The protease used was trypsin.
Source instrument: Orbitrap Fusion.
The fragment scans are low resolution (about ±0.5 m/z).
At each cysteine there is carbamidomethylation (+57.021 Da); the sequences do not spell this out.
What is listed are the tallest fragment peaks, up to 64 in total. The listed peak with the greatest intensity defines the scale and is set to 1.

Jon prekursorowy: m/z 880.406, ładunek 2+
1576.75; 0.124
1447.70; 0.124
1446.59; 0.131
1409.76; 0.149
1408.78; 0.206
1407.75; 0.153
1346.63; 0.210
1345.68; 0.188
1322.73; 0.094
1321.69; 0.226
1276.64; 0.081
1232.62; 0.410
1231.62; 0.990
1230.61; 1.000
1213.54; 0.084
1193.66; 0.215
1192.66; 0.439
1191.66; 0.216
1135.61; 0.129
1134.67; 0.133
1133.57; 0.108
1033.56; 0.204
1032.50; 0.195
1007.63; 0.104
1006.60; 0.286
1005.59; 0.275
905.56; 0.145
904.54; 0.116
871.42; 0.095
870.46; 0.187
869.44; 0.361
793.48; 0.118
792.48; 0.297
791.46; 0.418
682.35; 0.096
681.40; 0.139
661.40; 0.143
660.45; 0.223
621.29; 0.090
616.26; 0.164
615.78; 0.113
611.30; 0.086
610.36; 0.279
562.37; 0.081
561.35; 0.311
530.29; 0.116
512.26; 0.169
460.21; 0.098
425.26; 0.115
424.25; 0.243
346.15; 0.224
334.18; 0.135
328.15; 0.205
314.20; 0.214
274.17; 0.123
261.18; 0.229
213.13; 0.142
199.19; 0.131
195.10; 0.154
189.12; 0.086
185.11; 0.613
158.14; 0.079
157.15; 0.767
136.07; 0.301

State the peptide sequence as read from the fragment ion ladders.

Charge 2+ and m/z 880.406 put the neutral mass of the precursor at 1758.797 Da.

Reading the y ions from the C-terminus, with water plus a proton (19.018) as the start:
y2 261.18: +242.16 = perhaps E + L/I, or K/Q + N (order unknown)
y3 424.25: +163.07 = Y
y4 610.36: +186.11 = W
y5 681.40: +71.04 = A
y7 869.44: +188.04 = perhaps G + M, or S + T (order unknown)
y8 1032.50: +163.06 = Y
y9 1133.57: +101.07 = T
y10 1230.61: +97.04 = P
y11 1345.68: +115.07 = D
y12 1446.59: +100.91 = T
Spacing between the final y ion and MH+: 313.21 = an unread stretch

b ions in order from the N-terminus, measured from a proton (1.007):
b2 185.11: +184.10 = perhaps A + L/I, or P + S (order unknown)
b3 314.20: +129.09 = E
b5 530.29: +216.09 = perhaps D + T, or E + S (order unknown)

These steps get as far as (184.10 Da)ETDPTY(188.04 Da)AWY(242.16 Da), leaving the gaps open.

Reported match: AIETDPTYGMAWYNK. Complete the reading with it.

184.10: AI, 184.121 by calculation
188.04: GM, 188.062 by calculation
242.16: NK, 242.138 by calculation
Its calculated mass is 1758.792 Da, and the precursor gives 1758.797.

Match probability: 99%
Ions assigned: {"y(10)+": 1230.61, "a(2)+": 157.15, "b(2)+": 185.11, "y(7)+": 869.44, "immonium Y": 136.07, "y(4)+": 610.36, "y(3)+": 424.25, "y(2)+": 261.18, "b(3)+": 314.20, "y(8)+": 1032.50, "y(11)+": 1345.68, "y(7)+ iso1": 870.46, "b(5)-H2O+": 512.26, "y(10)++": 616.26, "y(5)+": 681.40, "y(12)+": 1446.59, "y(12)+ iso1": 1447.70, "b(5)+": 530.29, "y(9)+": 1133.57, "y(4)+ iso1": 611.30, "y(10)-NH3+": 1213.54}